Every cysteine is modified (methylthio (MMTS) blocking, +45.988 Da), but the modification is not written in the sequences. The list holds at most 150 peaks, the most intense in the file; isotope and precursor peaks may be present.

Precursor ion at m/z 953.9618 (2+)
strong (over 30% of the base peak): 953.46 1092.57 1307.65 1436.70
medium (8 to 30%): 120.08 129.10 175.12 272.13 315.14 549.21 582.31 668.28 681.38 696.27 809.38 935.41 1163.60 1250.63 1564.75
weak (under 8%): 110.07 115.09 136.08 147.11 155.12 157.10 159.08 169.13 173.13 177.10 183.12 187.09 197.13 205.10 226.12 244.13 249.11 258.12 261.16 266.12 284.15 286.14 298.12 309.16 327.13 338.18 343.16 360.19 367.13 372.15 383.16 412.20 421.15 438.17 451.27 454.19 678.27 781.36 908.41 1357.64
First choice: GVNAEEGSAPWQVMLYR, 98%
Modified residues: none; Formula: C84H127N23O26S; Explained intensity: 51%; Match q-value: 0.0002; Protein match: Prothrombin (EOD39_1097, A0A444UGT7); Residues whose order the peaks leave open: G1-V2, N3-E5, P10-Q12, Y16-R17
Interpreted peaks:
m/z 129.10: a2
m/z 136.08: imm Y
m/z 157.10: b2
m/z 338.18: y2
m/z 412.20: internal-PWQ
m/z 451.27: y3
m/z 454.19: b5-NH3
m/z 582.31: y4
m/z 681.38: y5
m/z 1092.57: y8
m/z 1163.60: y9
m/z 1250.63: y10
m/z 1307.65: y11
m/z 1436.70: y12

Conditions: Sample source (organism): Acipenser baerii. Proteomic characterisation of seminal plasma from mature male Siberian sturgeon after hormone-induced spermiation, combining gel-free LC-MS/MS with 2DE and blue native/SDS-PAGE. There are no experimental groups; six males were sampled and each sample was acquired over several MS1 scan ranges. Sample details: material: seminal plasma; treatment: LH-RH injection. Protease: trypsin. The instrument in this experiment was Orbitrap Exploris 480.